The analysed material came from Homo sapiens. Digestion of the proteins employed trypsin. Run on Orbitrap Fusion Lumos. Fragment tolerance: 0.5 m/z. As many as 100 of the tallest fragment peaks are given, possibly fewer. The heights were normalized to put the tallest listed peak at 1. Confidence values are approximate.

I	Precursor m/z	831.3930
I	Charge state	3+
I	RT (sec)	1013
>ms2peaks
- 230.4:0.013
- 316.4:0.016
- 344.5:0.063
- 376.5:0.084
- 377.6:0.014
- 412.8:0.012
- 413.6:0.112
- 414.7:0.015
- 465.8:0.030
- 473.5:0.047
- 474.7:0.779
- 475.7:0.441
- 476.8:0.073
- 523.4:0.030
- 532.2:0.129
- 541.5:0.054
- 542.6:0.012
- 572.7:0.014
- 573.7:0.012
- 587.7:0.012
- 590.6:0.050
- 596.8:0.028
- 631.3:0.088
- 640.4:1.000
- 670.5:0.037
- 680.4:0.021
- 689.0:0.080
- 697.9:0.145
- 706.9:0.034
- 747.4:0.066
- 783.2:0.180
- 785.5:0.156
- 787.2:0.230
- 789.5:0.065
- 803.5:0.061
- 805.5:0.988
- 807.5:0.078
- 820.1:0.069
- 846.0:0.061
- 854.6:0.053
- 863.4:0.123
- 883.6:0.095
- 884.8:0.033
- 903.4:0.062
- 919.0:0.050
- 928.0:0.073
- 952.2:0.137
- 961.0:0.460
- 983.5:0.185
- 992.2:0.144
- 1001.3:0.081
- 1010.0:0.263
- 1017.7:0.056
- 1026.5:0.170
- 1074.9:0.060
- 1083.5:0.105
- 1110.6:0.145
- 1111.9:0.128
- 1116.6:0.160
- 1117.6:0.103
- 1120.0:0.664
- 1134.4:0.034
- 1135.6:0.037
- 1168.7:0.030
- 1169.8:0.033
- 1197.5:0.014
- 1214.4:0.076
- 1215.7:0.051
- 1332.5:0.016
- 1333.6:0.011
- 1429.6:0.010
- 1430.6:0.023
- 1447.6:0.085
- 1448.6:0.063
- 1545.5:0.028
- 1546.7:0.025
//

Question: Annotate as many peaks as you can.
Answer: 344.5 b1, 376.5 y1, 377.6 y1 isotope, 474.7 y4++, 532.2 y5++, 631.3 y7-H2O++ or y7-NH3++, 670.5 b4-H3PO4, 697.9 y8++, 706.9 b10-H2O++, 785.5 b5-H3PO4, 805.5 y10++, 883.6 b5, 952.2 b12++ or b6-H2O, 1001.3 b7-H3PO4 or b13-NH3++, 1074.9 y14++, 1116.6 b8-H3PO4, 1117.6 b8-H3PO4 isotope, 1214.4 b8, 1332.5 b10-H3PO4, 1333.6 b10-H3PO4 isotope, 1430.6 b10, 1447.6 b11-H3PO4, 1448.6 b11-H3PO4 isotope, 1545.5 b11

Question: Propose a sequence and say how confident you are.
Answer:
1. [TMT6plex]-NS[Phospho]QEDSEDSEDK[TMT6plex]DVK[TMT6plex], probability 98%